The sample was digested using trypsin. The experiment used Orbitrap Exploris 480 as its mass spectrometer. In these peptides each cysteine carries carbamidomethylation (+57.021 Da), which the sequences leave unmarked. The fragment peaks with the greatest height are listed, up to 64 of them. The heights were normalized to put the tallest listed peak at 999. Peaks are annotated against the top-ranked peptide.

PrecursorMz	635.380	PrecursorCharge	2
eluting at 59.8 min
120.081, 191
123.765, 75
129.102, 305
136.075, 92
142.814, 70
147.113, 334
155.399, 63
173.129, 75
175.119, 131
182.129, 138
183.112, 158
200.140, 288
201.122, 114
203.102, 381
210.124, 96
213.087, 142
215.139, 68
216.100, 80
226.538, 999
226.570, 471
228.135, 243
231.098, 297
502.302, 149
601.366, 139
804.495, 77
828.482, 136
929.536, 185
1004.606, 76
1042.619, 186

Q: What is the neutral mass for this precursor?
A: It is 1268.745 Da, since (m/z − 1.00728) × 2 gives that value.

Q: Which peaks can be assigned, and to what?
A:
- 147.113: y1 +K
- 502.302: y5
- 601.366: y6 +V
- 828.482: y8 +NL
- 929.536: y9 +T
- 1042.619: y10 +I
- 228.135: b2 +QV
- 129.102: y1-H2O
- 210.124: b2-H2O
- 200.140: a2

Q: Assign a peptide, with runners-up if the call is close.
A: QVITNLVGNAIK
P(correct): 99%
Close rivals: none close

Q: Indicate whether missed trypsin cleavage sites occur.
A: None present.

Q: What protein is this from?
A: histidine kinase (DAEQUDRAFT_675693, A0A165MT01, Daedalea quercina), residues 740 to 751 (shared; other genes: 1).

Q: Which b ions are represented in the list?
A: b2.